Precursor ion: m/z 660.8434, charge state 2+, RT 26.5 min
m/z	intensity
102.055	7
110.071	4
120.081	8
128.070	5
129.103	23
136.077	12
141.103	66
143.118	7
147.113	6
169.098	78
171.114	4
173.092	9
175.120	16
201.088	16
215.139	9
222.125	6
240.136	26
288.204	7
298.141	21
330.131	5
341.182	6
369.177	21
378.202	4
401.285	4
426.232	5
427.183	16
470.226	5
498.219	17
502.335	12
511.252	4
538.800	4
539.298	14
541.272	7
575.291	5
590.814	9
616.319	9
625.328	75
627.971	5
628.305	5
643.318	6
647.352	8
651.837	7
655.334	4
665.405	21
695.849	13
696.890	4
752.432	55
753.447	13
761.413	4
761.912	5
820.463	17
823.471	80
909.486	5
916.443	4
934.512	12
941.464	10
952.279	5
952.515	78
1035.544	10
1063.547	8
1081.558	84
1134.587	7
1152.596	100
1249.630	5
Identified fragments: 175.120 is y(1), 288.204 is y(2), 401.285 is y(3), 502.335 is y(4), 665.405 is y(5), 752.432 is y(6), 823.471 is y(7), 952.515 is y(8), 1081.558 is y(9), 1152.596 is y(10), 625.328 is y(11)²⁺, 169.098 is b(2), 240.136 is b(3), 369.177 is b(4), 498.219 is b(5), 934.512 is y(8)-H2O, 1063.547 is y(9)-H2O, 1134.587 is y(10)-H2O, 616.319 is y(11)-H2O²⁺, 222.125 is b(3)-H2O, 141.103 is a(2), 341.182 is a(4), 470.226 is a(5), 651.837 is prec-H2O²⁺, 173.092 is internal-AE-CO, 201.088 is internal-AE, 215.139 is internal-TL, 298.141 is internal-PAE, 330.131 is internal-AEE, 378.202 is internal-YTL, 427.183 is internal-PAEE, 102.055 is imm. E, 136.077 is imm. Y
Match: APAEEASYTLLR
How sure: high, 90%
Alternatives: none
PTMs: none; Molecular formula: C58H93N15O20; Error: +0.1 ppm; Backbone bonds with an ion: 11 of 11; Protein match: RNA polymerase sigma factor SigA (sigA, A0A1M6A647); Precursor neutral mass: 1319.672 Da

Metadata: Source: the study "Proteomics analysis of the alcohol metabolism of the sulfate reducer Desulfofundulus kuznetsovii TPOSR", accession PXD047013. The origin of the sample is Desulfofundulus sp. TPOSR. Experimental condition: strain: TPOSR (DSM 110707); genome: GCF_011393055.1; material: cells; treatment: lactate (20 mM) as electron donor; time: mid-exponential phase. Proteins were proteolysed with trypsin. Spectra were acquired by HCD fragmentation; the instrument was Orbitrap Exploris 480.